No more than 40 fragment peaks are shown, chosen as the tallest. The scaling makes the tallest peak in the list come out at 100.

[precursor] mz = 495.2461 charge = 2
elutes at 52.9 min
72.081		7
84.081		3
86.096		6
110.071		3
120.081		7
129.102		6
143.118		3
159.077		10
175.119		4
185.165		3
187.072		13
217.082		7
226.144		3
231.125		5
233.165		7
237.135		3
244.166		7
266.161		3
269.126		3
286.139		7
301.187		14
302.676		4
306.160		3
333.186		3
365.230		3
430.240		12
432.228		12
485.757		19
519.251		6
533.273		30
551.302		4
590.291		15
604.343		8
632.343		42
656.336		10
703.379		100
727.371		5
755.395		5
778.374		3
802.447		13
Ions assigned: b2 +KH 266.161 | b3 +V 365.230 | b4 +W 551.302 | b6 +FG 755.395 | y2-H2O 217.082 | imm(V) 72.081 | imm(K-NH3) 84.081 | imm(H) 110.071 | imm(F) 120.081
Shortlist:
1) KHVWFGES - 0.45
2) another sequence or form - 0.55

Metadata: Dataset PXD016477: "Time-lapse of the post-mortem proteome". organism=Mus musculus. Recorded for this sample: strain: CBB6F1; material: mandible (dentary); genotype: wild type; treatment: post-mortem at 21 °C; time: 24 h post-mortem. The protease used was trypsin. Acquisition was done on Q Exactive.